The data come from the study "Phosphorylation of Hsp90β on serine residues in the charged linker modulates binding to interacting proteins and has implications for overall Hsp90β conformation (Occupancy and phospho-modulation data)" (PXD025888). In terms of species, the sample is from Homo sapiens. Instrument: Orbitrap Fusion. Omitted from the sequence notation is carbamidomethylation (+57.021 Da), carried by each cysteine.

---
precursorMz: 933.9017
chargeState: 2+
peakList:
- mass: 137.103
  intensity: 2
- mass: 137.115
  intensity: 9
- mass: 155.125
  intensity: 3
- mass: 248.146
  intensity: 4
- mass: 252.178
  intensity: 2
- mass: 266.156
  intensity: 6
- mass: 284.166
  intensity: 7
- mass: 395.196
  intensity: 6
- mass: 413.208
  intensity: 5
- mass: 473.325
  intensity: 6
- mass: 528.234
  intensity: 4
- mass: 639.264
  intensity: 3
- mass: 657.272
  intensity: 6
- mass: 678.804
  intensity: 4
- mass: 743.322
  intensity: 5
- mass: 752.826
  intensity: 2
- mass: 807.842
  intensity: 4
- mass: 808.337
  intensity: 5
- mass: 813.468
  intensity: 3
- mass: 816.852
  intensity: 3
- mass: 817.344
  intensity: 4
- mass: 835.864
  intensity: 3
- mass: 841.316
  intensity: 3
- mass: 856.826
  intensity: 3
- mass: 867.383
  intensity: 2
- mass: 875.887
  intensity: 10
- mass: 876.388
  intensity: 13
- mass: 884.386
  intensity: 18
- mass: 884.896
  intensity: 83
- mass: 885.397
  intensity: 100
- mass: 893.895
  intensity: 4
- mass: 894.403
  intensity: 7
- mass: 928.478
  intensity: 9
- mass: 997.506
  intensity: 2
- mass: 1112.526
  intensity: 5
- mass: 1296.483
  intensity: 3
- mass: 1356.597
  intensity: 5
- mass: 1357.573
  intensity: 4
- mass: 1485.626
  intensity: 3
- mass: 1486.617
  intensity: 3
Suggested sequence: AVK(+8)R(+10)PNEDS(ph)DEDEEK(+8)
Certainty: 0.99
PTMs: a heavy SILAC label on K3, a heavy SILAC label on R4, phosphorylation on S9 and a heavy SILAC label on K15
Formula: C52[13C]18H114N13[15N]8O35P
Calculated monoisotopic mass: 1865.7890 Da
Precursor error: -0.1 ppm
Source protein: Cleavage stimulation factor subunit 3 (CSTF3, Q12996)
Precursor neutral mass: 1865.789 Da
Assigned peaks:
mz,ion
137.115,y1-H2O
155.125,y1
266.156,y2-H2O
284.166,y2
395.196,y3-H2O
413.208,y3
473.325,b4
528.234,y4
639.264,y5-H2O
657.272,y5
678.804,b12-H3PO4++
743.322,b13-H3PO4++
807.842,b14-H3PO4++
808.337,b14-H3PO4++ iso1
813.468,b7
841.316,y7-H3PO4
856.826,b14++
884.896,precursor-H3PO4++
885.397,precursor-H3PO4++ iso1
928.478,b8
997.506,b9-H3PO4
1112.526,b10-H3PO4
1296.483,y11-H3PO4
1356.597,b12-H3PO4
1485.626,b13-H3PO4
1486.617,b13-H3PO4 iso1